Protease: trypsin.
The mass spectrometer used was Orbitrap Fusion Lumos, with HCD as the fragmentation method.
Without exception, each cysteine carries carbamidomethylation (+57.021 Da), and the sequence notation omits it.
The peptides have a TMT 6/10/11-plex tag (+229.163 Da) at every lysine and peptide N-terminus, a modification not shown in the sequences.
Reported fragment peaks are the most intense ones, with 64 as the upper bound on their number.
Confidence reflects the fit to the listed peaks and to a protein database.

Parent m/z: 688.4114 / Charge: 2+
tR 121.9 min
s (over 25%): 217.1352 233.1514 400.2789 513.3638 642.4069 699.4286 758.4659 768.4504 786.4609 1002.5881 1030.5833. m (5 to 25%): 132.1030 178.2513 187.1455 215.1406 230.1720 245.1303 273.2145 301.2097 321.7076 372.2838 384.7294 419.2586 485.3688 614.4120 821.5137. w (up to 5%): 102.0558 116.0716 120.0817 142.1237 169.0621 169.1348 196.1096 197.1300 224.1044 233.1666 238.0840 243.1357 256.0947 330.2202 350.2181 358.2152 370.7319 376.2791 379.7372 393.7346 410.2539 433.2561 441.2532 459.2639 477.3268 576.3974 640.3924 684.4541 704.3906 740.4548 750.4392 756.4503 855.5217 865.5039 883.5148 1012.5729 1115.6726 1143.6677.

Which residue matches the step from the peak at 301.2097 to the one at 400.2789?
A difference of 99.0692 is observed; it matches valine (V), residue mass 99.0684.

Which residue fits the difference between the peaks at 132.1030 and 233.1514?
Here the gap is 101.0484, a match for threonine (T) with its residue mass of 101.0477.

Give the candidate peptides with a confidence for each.
AVIEGSPFITL [almost certain, 99%]

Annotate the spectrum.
{"immonium E": 102.0558, "immonium F": 120.0817, "y1": 132.1030, "y2-H2O": 215.1406, "PF-CO internal": 217.1352, "whole tag": 230.1720, "y2": 233.1514, "IE internal": 243.1357, "PF internal": 245.1303, "a1": 273.2145, "b1": 301.2097, "PFI internal": 358.2152, "a2": 372.2838, "b2": 400.2789, "PFIT internal": 459.2639, "a3": 485.3688, "b3": 513.3638, "a4": 614.4120, "b4": 642.4069, "b5": 699.4286, "a6": 758.4659, "b6-H2O": 768.4504, "b6": 786.4609, "a7": 855.5217, "b7-H2O": 865.5039, "b7": 883.5148, "a8": 1002.5881, "b8-H2O": 1012.5729, "b8": 1030.5833, "a9": 1115.6726, "b9": 1143.6677}

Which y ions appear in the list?
y1 and y2.

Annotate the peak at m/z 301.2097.
Ion: b1. m/z: 301.2097. Corresponds to the first residue (A), charge 1+.

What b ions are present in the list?
b1, b2, b3, b4, b5, b6, b7, b8 and b9.

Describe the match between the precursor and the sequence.
By calculation the m/z is 688.4054, which means an error of +8.8 ppm.